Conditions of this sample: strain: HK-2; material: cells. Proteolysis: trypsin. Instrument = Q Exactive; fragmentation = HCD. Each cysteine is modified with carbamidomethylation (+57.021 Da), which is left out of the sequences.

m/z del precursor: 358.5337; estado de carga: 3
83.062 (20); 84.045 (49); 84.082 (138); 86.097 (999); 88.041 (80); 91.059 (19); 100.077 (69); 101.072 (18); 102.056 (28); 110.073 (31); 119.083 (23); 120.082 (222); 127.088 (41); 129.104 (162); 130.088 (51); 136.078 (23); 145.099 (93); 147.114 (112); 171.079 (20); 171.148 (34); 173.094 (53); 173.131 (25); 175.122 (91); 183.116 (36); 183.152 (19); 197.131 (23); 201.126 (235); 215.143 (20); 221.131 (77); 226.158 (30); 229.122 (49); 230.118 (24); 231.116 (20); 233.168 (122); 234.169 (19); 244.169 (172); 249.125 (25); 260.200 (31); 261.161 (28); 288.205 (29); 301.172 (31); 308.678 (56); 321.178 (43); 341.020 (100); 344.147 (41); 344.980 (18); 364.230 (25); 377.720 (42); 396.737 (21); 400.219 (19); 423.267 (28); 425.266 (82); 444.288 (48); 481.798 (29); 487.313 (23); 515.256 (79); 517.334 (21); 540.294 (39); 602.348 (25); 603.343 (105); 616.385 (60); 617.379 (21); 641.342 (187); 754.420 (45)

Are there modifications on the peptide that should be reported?
The answer is no.

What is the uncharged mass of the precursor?
In daltons, 1072.579, from (m/z − 1.00728) × 3.

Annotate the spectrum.
175.122  y1 +R
288.205  y2 +I
425.266  y3 +H
540.294  y4 +D
641.342  y5 +T
321.178  y5²⁺
754.420  y6 +I
377.720  y6²⁺
301.172  y7³⁺ +F
173.094  b2 +AT
145.099  a2
197.131  IT-H2O internal
215.143  IT internal
221.131  TF-CO internal
231.116  TF-H2O internal
233.168  FI-CO internal
249.125  TF internal
261.161  FI internal
86.097  imm(L/I)
88.041  imm(D)
110.073  imm(H)
120.082  imm(F)

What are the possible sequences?
* ATFITDHIR (very high)